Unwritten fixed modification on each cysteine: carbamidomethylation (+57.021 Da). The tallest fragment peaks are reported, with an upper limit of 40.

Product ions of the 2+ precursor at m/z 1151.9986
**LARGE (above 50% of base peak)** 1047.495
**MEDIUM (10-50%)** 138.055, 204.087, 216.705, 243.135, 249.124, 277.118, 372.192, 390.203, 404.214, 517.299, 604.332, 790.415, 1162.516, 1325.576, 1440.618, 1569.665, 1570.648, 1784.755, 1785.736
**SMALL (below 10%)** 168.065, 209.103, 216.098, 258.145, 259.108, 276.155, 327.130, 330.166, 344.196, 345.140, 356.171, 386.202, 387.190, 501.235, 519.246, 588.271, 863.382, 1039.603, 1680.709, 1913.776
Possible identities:
- EFLESQEDYDPCWSLQEK [near certain]
Monoisotopic mass: 2301.9736 Da
Intensity explained: 84%
Backbone bonds with an ion: 13 of 17
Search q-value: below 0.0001
Observed mass: 2301.983 Da
Order taken from the database: E1-F2, S5-Q6, P11-C12, E17-K18
Annotated peaks: y2 +EK 276.155, y3 +Q 404.214, y4 +L 517.299, y5 +S 604.332, y6 +W 790.415, y8 +PC 1047.495, y9 +D 1162.516, y10 +Y 1325.576, y11 +D 1440.618, y12 +E 1569.665, y14 +SQ 1784.755, y15 +E 1913.776, b2 +EF 277.118, b3 +L 390.203, b4 +E 519.246, b7 +SQE 863.382, y2-H2O 258.145, y3-H2O 386.202, y3-NH3 387.190, y13-NH3 1680.709, b2-H2O 259.108, b3-H2O 372.192, b4-H2O 501.235, b5-H2O 588.271, a2 249.124, int. SQ 216.098, int. LE 243.135, int. ESQ-H2O 327.130, int. LES 330.166, int. ESQ 345.140

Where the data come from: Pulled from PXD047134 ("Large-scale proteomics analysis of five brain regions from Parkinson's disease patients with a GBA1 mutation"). Sample from Homo sapiens. Conditions of this sample: material: brain tissue; clinical group: idiopathic Parkinson's disease. The digest was prepared with trypsin. Setup: Q Exactive HF, HCD.